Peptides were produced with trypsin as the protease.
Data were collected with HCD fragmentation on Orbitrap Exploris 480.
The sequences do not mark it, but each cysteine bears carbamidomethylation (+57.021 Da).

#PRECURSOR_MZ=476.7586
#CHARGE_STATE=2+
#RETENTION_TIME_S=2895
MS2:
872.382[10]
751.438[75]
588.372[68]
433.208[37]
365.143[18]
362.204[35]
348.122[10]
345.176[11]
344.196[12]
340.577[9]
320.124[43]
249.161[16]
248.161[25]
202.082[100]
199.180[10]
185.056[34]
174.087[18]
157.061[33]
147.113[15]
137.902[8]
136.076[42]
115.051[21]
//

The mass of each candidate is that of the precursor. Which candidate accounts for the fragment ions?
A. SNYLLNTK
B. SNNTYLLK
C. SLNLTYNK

Answer: A (SNYLLNTK). The b and y ions that match come to 7 for A, 3 for B and 1 for C.

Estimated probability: 0.99
Peak assignments: immonium Y at 136.076; y1 at 147.113; a2 at 174.087; b2-NH3 at 185.056; b2 at 202.082; y2 at 248.161; y3-H2O at 344.196; y3-NH3 at 345.176; b3-NH3 at 348.122; y3 at 362.204; b3 at 365.143; y5 at 588.372; y6 at 751.438